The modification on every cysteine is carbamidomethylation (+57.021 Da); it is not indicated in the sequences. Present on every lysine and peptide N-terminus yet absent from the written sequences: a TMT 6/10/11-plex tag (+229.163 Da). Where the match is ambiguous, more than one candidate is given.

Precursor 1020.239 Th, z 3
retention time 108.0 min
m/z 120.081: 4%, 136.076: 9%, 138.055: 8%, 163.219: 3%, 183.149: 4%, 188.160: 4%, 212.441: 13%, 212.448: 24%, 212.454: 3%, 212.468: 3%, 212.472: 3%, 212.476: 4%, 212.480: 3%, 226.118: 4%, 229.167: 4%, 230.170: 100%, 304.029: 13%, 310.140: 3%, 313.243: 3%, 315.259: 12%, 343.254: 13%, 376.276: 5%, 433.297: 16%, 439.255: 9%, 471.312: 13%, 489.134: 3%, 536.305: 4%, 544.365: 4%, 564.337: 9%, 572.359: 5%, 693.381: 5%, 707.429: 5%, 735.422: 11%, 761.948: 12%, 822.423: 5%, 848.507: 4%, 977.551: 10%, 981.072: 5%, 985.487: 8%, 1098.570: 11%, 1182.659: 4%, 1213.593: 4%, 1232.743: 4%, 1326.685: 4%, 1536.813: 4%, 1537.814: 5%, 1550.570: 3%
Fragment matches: imm. Y at 136.08 | whole tag at 230.17 | a1 at 315.26 | b1 at 343.25 | y1 at 376.28 | y2 at 433.30 | internal-PIID at 439.26 | b2 at 471.31 | a3 at 544.37 | y3 at 564.34 | b3 at 572.36 | y4 at 693.38 | a4 at 707.43 | b4 at 735.42 | b9^2 at 761.95 | y5 at 822.42 | b5 at 848.51 | b6 at 977.55 | b13^2 at 981.07 | y6 at 985.49 | y7 at 1098.57 | y8 at 1213.59 | y9 at 1326.69 | y11 at 1536.81 | y11+i at 1537.81
Matches: {"IQTYLESTKPIIDLYEEMGK": "99%"}
Modified residues: only the fixed ones
Elemental formula: C131[13C]12H231N26[15N]3O41S
Calculated monoisotopic mass: 3057.6917 Da
Bond coverage: 16 of 19
Organism: Mus musculus
Precursor neutral mass: 3057.695 Da

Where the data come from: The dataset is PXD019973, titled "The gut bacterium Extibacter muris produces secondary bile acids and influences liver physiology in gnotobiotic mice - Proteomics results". The sample comes from Mus musculus. Conditions of this sample: material: liver. The enzyme used for digestion was trypsin. Acquisition was done on Q Exactive HF.